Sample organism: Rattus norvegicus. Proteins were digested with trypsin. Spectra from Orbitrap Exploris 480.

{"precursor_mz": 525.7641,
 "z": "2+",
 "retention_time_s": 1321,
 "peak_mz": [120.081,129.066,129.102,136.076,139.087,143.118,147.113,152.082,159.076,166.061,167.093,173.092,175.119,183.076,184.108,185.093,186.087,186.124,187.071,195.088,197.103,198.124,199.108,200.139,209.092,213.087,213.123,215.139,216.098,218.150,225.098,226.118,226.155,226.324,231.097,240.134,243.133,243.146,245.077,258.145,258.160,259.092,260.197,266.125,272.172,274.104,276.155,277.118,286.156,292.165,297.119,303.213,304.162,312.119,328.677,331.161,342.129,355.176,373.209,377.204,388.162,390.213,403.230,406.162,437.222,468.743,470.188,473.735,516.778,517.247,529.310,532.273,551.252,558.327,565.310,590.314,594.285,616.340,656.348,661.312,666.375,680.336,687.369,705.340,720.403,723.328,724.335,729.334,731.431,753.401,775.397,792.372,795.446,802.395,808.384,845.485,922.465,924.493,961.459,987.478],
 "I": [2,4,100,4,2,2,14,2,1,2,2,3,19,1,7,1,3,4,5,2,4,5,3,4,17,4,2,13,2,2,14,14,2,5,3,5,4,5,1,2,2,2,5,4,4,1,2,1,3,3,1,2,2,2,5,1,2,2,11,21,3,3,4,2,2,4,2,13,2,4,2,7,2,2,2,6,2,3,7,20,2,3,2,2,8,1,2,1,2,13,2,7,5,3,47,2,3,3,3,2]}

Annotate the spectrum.
175.12  y1
304.16  y2
403.23  y3
532.27  y4
661.31  y5
331.16  y5++
808.38  y6
468.74  y7++
243.15  b2
390.21  b3
226.12  b2-NH3
517.25  precursor-NH3++
406.16  int. FEE
120.08  imm. F

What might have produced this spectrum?
  NKFEEVER | secure, 99%
Probably co-isolated: LEEAAKPDEQGQDEGKPEK, 4+, precursor 525.25. Ions: y1 147.11, b2 243.13, y2 276.16, y3 373.21, y5 558.33, y6 687.37, y7 802.40, y9 987.48